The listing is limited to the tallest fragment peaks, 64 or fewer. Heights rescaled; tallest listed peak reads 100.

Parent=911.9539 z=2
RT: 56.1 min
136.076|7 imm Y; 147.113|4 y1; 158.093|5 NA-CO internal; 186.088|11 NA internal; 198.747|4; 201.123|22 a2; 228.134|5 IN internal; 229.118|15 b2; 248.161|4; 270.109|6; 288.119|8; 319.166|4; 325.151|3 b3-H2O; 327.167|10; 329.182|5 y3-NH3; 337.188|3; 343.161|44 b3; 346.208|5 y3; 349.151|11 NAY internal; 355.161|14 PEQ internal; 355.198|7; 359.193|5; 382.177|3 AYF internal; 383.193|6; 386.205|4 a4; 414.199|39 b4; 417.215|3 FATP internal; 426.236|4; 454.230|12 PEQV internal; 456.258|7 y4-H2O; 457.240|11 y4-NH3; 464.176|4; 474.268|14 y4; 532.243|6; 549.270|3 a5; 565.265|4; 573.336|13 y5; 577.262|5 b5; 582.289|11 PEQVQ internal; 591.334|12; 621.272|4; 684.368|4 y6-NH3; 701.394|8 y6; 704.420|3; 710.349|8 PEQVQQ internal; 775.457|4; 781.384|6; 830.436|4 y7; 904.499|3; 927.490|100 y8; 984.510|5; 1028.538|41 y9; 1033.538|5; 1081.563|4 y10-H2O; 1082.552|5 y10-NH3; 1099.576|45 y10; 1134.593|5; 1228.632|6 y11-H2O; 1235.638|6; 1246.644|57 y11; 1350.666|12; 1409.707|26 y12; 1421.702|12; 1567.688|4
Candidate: DINAYFATPEQVQQAK [confident]
Modified residues: none | Elemental formula: C81H123N21O27 | Calculated monoisotopic mass: 1821.8897 Da | Mass error: +1.9 ppm | Intensity explained: 79% | Bonds covered: 13 of 15 | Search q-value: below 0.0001 | Measured neutral mass: 1821.893 Da | Order taken from the database: D1-I2, Q14-A15

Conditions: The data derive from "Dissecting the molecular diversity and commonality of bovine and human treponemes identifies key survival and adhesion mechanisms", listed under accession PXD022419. Proteolysis: trypsin. Acquired on Q Exactive.